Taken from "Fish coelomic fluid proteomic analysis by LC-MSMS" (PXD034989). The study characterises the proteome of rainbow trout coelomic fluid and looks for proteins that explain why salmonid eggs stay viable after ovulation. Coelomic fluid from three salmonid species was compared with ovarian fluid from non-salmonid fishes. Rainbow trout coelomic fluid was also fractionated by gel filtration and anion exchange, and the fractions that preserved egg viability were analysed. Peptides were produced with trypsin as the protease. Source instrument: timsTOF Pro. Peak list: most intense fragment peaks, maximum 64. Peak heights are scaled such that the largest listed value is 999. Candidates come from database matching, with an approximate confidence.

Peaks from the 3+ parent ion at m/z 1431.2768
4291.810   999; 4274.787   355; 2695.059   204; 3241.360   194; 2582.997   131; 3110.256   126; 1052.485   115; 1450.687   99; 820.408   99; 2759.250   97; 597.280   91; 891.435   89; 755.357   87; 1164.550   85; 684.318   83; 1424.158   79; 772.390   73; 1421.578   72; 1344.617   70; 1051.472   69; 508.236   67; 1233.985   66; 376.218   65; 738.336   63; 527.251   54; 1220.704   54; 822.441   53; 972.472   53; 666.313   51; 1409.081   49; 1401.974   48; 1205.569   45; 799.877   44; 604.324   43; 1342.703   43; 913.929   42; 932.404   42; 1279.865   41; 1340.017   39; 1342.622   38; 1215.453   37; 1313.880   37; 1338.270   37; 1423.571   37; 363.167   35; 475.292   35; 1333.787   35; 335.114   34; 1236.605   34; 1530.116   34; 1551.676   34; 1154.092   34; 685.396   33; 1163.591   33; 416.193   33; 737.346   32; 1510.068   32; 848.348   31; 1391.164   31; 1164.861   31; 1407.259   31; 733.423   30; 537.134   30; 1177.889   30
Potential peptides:
- [-17.0265]-QIETAASAC[+57.0215]C[+57.0215]DEGASADC[+57.0215]SKEELDLFQSAIC[+57.0215]ASEEVTQK - 0.90
Modified residues: cyclisation to pyroglutamate on the N-terminus, carbamidomethylation on C9, carbamidomethylation on C10, carbamidomethylation on C18 and carbamidomethylation on C31
Formula: C173H275N47O72S4
Calculated mass: 4290.8185 Da
Precursor error: -2.3 ppm
Intensity explained: 56%
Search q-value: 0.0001
Observed mass: 4290.809 Da
Residues the ladder does not order: Q1-A6, C9-D11, E12-L23, D24-L25, Q27-A29, S33-E34, T37-K39
Fragment annotation: int(FQS) at 363.167 | y3 at 376.218 | int(AIC[+57.0215]A) at 416.193 | y4 at 475.292 | b5-H2O at 508.236 | b6 at 597.280 | y5 at 604.324 | b7-H2O at 666.313 | b7 at 684.318 | b8-H2O at 737.346 | b8-NH3 at 738.336 | b8 at 755.357 | y7 at 820.408 | y8 at 891.435 | y9 at 1051.472 | y10 at 1164.550 | b23²⁺ at 1233.985 | b26²⁺ at 1421.578 | y13 at 1450.687 | y28²⁺ at 1551.676 | b25 at 2695.059 | b29-H2O at 3110.256 | b30 at 3241.360 | precursor at 4291.810